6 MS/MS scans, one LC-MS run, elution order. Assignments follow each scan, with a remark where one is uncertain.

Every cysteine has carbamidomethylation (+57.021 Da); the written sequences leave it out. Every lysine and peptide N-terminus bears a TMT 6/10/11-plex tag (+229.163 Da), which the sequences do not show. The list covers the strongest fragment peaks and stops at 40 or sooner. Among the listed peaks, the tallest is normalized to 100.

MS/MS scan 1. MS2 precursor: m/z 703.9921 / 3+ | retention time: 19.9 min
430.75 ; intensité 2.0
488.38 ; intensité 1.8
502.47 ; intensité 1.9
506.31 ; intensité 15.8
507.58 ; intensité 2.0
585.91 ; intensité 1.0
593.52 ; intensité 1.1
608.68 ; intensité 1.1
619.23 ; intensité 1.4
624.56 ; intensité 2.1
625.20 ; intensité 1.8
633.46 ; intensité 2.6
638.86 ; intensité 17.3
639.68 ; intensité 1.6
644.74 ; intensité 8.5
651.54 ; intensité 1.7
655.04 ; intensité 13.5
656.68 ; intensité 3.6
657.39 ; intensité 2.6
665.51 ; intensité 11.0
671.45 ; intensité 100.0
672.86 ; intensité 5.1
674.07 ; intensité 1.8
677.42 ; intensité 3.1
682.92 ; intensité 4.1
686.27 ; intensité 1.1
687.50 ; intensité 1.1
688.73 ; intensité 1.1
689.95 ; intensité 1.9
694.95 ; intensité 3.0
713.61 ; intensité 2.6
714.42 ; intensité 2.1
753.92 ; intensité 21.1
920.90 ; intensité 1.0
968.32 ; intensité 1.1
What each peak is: y4 (506.31) | precursor-H3PO4 3+ (671.45) | b11-H3PO4 2+ or y11-H2O 2+ (753.92)
Possible identities:
* STPATCRS(+79.97)PRT(+79.97)PPHR	0.45
* ST(+79.97)PATCRSPRT(+79.97)PPHR	0.20
* S(+79.97)TPATCRSPRT(+79.97)PPHR	0.10
* STPAT(+79.97)CRSPRT(+79.97)PPHR	0.05
* something unlisted	0.20

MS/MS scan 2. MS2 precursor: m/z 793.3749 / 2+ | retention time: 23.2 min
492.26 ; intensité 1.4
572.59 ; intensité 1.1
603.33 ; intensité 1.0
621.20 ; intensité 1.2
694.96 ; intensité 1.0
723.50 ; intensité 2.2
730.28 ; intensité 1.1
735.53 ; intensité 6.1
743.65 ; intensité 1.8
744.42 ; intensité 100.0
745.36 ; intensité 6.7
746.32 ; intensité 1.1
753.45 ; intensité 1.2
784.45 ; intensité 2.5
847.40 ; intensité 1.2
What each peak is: precursor-H3PO4 2+ (744.42) | precursor-H2O 2+ (784.45)
Possible identities:
* SVRS(+79.97)PEESTER	0.85
* S(+79.97)VRSPEESTER	0.05

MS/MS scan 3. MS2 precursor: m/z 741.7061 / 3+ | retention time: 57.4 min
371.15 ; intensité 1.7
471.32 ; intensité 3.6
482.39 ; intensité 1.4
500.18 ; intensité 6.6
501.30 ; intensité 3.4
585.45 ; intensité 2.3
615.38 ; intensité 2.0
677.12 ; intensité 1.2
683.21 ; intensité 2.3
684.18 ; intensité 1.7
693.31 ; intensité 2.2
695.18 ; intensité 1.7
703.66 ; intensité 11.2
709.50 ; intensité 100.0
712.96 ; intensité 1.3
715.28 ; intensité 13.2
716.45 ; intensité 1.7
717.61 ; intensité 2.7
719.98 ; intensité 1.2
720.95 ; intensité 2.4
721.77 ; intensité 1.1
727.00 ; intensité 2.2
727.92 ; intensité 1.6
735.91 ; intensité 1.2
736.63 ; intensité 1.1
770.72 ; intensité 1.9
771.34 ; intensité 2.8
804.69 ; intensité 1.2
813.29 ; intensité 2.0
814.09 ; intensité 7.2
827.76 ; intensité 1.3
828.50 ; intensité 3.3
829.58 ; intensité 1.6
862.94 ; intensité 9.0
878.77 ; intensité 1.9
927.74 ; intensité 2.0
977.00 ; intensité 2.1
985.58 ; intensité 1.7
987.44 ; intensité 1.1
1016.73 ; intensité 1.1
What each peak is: b3-H3PO4 (471.32) | y4 (500.18) | b4 (683.21) | precursor-H3PO4 3+ (709.50) | y11 2+ (771.34) | b11-H3PO4 2+ (813.29)
Possible identities:
* TAS(+79.97)NPKVENEDEPVR	0.75
* T(+79.97)ASNPKVENEDEPVR	0.25

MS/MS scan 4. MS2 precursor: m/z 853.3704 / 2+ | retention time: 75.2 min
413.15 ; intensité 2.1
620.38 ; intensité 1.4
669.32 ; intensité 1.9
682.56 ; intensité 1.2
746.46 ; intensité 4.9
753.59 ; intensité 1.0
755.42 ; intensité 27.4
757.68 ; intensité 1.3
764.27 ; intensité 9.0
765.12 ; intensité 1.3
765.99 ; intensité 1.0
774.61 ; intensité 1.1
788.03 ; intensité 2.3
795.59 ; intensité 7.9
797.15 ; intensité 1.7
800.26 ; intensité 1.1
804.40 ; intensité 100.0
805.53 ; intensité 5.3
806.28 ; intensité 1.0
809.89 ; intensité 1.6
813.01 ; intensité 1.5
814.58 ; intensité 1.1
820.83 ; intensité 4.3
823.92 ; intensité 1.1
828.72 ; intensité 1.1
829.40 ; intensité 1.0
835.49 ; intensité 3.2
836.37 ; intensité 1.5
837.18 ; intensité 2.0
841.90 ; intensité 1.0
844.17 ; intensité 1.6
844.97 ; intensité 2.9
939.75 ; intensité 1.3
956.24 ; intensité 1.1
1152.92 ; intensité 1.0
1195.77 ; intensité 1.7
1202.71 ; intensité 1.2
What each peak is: b3-H3PO4 (413.15) | precursor-H3PO4 2+ (804.40)
Possible identities:
* GGS(+79.97)SAS(+79.97)LHNSLMR	0.80
* GGSS(+79.97)AS(+79.97)LHNSLMR	0.10
* GGS(+79.97)SASLHNS(+79.97)LMR	0.05

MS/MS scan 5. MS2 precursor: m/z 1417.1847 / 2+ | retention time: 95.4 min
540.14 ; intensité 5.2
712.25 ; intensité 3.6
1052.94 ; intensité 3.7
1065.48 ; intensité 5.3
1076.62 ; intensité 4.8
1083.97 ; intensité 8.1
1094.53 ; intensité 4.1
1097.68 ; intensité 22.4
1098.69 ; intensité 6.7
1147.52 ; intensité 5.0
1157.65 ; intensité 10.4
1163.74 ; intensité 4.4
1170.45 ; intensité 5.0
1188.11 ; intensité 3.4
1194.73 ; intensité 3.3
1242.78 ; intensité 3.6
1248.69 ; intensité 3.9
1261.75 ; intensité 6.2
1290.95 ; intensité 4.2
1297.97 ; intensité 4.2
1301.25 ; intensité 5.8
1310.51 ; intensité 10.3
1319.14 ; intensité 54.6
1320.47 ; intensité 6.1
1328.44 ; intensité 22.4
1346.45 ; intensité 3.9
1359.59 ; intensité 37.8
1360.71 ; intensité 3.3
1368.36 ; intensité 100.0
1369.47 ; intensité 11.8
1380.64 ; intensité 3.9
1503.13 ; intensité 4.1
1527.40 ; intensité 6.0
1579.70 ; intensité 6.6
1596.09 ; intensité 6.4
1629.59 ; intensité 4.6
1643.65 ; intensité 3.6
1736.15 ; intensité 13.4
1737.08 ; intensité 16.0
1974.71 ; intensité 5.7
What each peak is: y4 (540.14) | y6 (712.25) | y10-H2O (1076.62) | y10 (1094.53) | y17 2+ (1097.68) | y11-H3PO4 (1163.74) | y19 2+ (1194.73) | precursor-H3PO4 2+ (1368.36)
Possible identities:
* TDHGAEIVYKS(+79.97)PVVSGDTS(+79.97)PR	0.65
* TDHGAEIVYKSPVVS(+79.97)GDTS(+79.97)PR	0.10
* TDHGAEIVYKS(+79.97)PVVSGDT(+79.97)SPR	0.10
* something unlisted	0.15

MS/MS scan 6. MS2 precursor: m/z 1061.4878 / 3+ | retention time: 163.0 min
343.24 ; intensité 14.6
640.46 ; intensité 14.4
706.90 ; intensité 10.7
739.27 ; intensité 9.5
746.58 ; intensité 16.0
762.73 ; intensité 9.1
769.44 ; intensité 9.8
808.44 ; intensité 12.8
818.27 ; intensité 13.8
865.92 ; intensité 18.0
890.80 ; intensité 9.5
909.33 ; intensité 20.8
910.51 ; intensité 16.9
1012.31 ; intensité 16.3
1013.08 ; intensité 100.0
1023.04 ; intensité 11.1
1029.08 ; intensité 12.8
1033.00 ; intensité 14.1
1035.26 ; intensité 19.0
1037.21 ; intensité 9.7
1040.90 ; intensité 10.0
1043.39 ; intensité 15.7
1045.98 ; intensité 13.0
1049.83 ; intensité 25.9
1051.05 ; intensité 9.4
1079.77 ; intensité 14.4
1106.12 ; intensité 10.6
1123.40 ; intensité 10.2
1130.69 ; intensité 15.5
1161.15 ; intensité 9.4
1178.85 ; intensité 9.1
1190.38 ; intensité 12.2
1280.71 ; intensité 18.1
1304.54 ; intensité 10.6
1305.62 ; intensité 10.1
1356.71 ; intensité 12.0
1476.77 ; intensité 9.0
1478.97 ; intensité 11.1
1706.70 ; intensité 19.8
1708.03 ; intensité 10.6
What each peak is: b1 (343.24) | y16 2+ (739.27) | y8 (808.44) | b15-H3PO4 2+ (890.80) | y9 (909.33) | precursor-H3PO4 3+ (1029.08) | b18-H2O 2+ (1043.39) | b9 (1280.71) | y14 (1304.54) | y14 isotope (1305.62) | b13 (1706.70)
Possible identities:
* LPSVS(+79.97)DENENQLAGDGPAGLTTSEGAMGR	0.45
* LPS(+79.97)VSDENENQLAGDGPAGLTTSEGAMGR	0.45

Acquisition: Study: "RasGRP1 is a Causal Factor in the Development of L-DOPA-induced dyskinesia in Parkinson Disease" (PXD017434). Organism(s): Mus musculus. Striatum lysed in RIPA, acetone precipitated, reduced/alkylated, trypsin digested, TMT labelled and pooled; phosphopeptides enriched with Fe-NTA; nanoLC on PepMap C18 (240 min gradient), Orbitrap Fusion SPS-MS3. Sample conditions: material: striatum; treatment: L-DOPA; extract: phosphopeptide enrichment (Fe-NTA). Digestion: trypsin. The spectra come from Orbitrap Fusion, and fragmentation was by CID. Expect fragment mass errors of up to 0.5 m/z.